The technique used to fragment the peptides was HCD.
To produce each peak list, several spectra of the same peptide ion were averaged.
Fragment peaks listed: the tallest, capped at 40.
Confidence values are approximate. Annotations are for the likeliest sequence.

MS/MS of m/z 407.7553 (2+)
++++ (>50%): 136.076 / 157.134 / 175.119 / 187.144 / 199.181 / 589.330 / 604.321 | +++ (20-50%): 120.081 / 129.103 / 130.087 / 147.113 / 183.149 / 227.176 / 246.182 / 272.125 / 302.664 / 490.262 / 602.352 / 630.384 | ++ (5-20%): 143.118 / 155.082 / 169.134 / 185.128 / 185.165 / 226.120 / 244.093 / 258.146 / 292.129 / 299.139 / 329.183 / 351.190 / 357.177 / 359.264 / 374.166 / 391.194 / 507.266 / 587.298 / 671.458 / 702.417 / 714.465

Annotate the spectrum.
147.113 y1 +K | 246.182 y2 +V | 359.264 y3 +L | 630.384 y6 +EAA | 185.128 b2 +AI | 129.103 y1-H2O | 130.087 y1-NH3 | 157.134 a2

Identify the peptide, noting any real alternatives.
1) AIEAALVK [99%]

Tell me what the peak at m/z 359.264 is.
m/z 359.264 is identified as y3, representing the last 3 residues (LVK), charge 1+.

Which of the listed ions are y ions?
y1, y2, y3 and y6.